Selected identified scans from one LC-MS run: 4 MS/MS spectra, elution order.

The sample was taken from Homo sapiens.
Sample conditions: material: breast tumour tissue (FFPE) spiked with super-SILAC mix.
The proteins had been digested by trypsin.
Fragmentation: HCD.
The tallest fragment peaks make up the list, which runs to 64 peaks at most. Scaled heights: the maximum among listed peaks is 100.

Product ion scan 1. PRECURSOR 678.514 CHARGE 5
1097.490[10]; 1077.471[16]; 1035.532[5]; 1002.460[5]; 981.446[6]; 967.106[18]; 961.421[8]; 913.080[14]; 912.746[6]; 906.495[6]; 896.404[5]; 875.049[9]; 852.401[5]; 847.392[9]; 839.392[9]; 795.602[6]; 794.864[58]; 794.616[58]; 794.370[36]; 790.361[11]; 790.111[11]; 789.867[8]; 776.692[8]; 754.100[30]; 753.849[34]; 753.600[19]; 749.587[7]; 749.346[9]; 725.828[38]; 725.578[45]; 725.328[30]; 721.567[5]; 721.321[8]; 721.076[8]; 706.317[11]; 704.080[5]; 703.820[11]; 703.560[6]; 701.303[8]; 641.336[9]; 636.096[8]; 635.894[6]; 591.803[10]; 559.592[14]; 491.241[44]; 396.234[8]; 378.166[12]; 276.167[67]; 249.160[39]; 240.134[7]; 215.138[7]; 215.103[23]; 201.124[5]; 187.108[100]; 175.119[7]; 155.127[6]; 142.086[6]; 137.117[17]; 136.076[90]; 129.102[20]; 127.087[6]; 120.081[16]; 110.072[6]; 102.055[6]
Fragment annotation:
175.119 → y1 +R
276.167 → y2 +T
559.592 → y14^3
896.404 → y15^2 +D
776.692 → y20^3
215.103 → b2 +DV
378.166 → b3 +Y
1002.460 → y17-NH3^2
187.108 → a2
136.076 → immonium Y
Proposed peptide: DVYLSPRDDGYSTKDSYSSRDYPSSRDTR - probable
Molecular formula: C142H214N42O55 | Calculated mass: 3387.5240 Da | Share of listed intensity explained: 29% | Order not fixed by the main ion series: D1-V2, L4-D9, G10-K14, S16-D27

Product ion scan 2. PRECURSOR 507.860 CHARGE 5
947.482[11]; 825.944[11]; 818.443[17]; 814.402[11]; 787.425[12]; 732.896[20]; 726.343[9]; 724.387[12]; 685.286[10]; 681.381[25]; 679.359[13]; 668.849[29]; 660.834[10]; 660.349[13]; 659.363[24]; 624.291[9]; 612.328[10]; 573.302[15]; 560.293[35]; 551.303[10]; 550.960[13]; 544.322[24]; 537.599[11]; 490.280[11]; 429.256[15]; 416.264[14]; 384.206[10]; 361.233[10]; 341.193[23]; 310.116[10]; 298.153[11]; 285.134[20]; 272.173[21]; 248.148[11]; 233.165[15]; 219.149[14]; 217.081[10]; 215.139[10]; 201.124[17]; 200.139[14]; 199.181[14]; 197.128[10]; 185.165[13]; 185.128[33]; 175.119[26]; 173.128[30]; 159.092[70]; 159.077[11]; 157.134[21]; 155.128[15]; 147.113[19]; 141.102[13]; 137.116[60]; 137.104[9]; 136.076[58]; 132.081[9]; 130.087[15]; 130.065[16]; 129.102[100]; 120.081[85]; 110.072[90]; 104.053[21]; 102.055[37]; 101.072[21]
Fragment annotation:
175.119 → y1 +R
416.264 → y3 +LQ
544.322 → y4 +Q
681.381 → y5 +H
341.193 → y5^2
818.443 → y6 +H
947.482 → y7 +E
668.849 → y10^2 +NFK
732.896 → y11^2 +K
825.944 → y12^2 +W
550.960 → y12^3
384.206 → b3 +VFH
685.286 → b6 +GN[Deamidated]E
724.387 → y11-NH3^2
219.149 → a2
310.116 → internal-HGN[Deamidated]
101.072 → immonium Q
102.055 → immonium E
110.072 → immonium H
120.081 → immonium F
159.092 → immonium W
Proposed peptide: VFHGN[Deamidated]ESLWKNFKEHHQLQR - secure
Molecular formula: C115H167N35O31 | Calculated mass: 2534.2567 Da | Share of listed intensity explained: 41% | Protein's organism: Homo sapiens | Order not fixed by the main ion series: V1-H3, G4-E6, S7-L8, N11-K13, L18-Q19

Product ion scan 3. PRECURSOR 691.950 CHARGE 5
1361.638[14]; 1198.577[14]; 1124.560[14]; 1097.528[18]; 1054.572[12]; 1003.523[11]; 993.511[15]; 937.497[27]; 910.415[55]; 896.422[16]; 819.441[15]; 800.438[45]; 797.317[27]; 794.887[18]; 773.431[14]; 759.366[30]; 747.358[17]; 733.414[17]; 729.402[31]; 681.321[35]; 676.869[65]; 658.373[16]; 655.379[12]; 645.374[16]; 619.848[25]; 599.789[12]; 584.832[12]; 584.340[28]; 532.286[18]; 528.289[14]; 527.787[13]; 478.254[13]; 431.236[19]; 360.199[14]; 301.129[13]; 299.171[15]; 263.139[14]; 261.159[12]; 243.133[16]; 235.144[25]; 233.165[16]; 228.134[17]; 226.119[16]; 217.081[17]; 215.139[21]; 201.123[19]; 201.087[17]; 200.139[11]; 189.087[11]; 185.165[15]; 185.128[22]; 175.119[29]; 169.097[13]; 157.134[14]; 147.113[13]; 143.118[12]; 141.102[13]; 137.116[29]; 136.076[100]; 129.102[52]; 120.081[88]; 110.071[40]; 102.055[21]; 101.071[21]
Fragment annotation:
175.119 → y1 +R
360.199 → y3 +GQ
431.236 → y4 +A
729.402 → y7 +ANL
800.438 → y8 +A
937.497 → y9 +H
1097.528 → y10 +C[Carbamidomethyl]
1198.577 → y11 +T
599.789 → y11^2
1361.638 → y12 +Y
681.321 → y12^2
759.366 → y14^2 +GV
794.887 → y15^2 +A
263.139 → b2 +VY
478.254 → b8^2
1054.572 → b9 +V
527.787 → b9^2
619.848 → b11^2 +LA
676.869 → b12^2 +N
733.414 → b13^2 +I
235.144 → a2
157.134 → internal-LA-CO
185.128 → internal-LA
189.087 → internal-ES-CO
200.139 → internal-NI-CO
201.087 → internal-AE
215.139 → internal-EL-CO
217.081 → internal-ES
228.134 → internal-NI
243.133 → internal-EL
299.171 → internal-LAN
101.071 → immonium Q
102.055 → immonium E
110.071 → immonium H
136.076 → immonium Y
528.289 → b9^2+i
Proposed peptide: VYQKGHELVLANIAESDAGVYTC[Carbamidomethyl]HAANLAGQR - secure
Molecular formula: C149H235N45O48S | Calculated mass: 3454.7052 Da | Share of listed intensity explained: 59% | Protein's organism: Homo sapiens | Order not fixed by the main ion series: V1-Y2, Q3-L8, L10-A11, A14-D17, G19-V20, A26-L28, G30-Q31

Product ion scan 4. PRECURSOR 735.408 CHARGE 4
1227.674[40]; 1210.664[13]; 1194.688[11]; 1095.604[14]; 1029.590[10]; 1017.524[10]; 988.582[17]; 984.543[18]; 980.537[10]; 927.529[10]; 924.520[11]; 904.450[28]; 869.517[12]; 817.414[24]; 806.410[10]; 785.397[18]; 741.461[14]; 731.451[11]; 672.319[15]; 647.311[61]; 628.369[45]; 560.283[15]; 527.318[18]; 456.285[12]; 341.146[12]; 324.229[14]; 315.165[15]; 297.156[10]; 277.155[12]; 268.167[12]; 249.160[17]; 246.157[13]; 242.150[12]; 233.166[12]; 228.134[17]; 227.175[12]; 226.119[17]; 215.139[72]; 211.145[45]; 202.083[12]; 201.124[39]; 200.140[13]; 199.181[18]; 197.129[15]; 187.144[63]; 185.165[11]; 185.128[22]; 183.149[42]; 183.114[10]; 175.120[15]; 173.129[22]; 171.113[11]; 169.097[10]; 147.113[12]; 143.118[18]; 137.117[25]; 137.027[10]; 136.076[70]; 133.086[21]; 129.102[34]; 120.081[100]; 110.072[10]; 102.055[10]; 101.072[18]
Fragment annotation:
175.120 → y1 +R
246.157 → y2 +A
560.283 → y5 +NAE
647.311 → y6 +S
817.414 → y8 +GI
904.450 → y9 +S
1017.524 → y10 +L
1227.674 → y12 +PL
980.537 → y18^2
201.124 → b2 +IS
315.165 → b3 +N
672.319 → b6 +IED
785.397 → b7 +L
1210.664 → y12-NH3
183.114 → b2-H2O
297.156 → b3-H2O
173.129 → a2
324.229 → internal-PLL
102.055 → immonium E
136.076 → immonium Y
Proposed peptide: ISNIEDLPPLYTLNKPLLSGISNAEAR - secure
Molecular formula: C131H216N34O42 | Calculated mass: 2937.5811 Da | Share of listed intensity explained: 33% | Protein's organism: Homo sapiens | Order not fixed by the main ion series: I1-S2, I4-D6, L10-K15, P16-L17, G20-I21, N23-E25